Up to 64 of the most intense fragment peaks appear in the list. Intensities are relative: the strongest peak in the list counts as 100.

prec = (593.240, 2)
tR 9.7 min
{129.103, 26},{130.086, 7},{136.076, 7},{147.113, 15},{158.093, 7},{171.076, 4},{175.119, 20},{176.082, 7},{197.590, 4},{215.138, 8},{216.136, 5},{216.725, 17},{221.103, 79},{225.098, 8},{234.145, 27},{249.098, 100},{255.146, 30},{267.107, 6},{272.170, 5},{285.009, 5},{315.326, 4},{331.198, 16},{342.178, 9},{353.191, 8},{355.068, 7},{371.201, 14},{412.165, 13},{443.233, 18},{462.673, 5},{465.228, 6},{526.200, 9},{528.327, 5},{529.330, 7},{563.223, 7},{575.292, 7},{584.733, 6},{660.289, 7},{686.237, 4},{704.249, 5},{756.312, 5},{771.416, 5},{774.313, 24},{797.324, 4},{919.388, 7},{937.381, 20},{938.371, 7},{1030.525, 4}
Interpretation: (pyro)-QHYNC(cam)EHSK [almost certain]
Modifications: cyclisation to pyroglutamate on the N-terminus and carbamidomethylation on C5
Molecular formula: C49H68N16O17S
Share of listed intensity explained: 64%
Bonds covered: 7 of 8
Organism: Mus musculus
Measured neutral mass: 1184.465 Da
Residues the ladder does not order: Q1-H2
Peaks accounted for: y1-H2O 129.103, y1-NH3 130.086, Y immonium 136.076, y1 147.113, y2-H2O 216.136, a2 221.103, HS internal 225.098, y2 234.145, b2 249.098, EH internal 267.107, y3-H2O 353.191, y3 371.201, b3 412.165, b4 526.200, precursor-NH3²⁺ 584.733, y5 660.289, b5 686.237, y6-H2O 756.312, y6 774.313, y7-H2O 919.388, y7 937.381

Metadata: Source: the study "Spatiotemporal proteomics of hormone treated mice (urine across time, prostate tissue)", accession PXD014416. The sample derives from Mus musculus. Conditions of this sample: material: prostate; treatment: untreated; time: 8 weeks. The digesting enzyme was trypsin. MS2 spectra: HCD, acquired on Q Exactive.